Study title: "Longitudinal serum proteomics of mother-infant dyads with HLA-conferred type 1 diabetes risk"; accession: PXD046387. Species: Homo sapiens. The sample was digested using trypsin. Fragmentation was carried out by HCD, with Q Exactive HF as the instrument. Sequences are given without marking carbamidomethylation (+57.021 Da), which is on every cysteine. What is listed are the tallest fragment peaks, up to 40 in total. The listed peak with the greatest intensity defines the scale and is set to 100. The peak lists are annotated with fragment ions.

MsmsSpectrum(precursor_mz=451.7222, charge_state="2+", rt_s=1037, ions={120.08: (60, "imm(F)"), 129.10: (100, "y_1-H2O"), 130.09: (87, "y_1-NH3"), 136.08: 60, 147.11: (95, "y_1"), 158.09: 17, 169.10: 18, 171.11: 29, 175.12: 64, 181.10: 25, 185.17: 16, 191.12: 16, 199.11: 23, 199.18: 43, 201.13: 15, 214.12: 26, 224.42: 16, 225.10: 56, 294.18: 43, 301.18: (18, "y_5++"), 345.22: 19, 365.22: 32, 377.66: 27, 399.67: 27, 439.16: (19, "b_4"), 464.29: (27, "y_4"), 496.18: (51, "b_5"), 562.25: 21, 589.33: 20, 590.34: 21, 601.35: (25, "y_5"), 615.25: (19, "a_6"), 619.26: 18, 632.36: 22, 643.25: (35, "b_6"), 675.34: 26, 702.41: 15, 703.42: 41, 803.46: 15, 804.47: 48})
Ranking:
#1 DS(fo)AHGFLK - 0.70
#2 (fo)-DSAHGFLK - 0.15
Organism: Homo sapiens
Neutral mass: 901.430 Da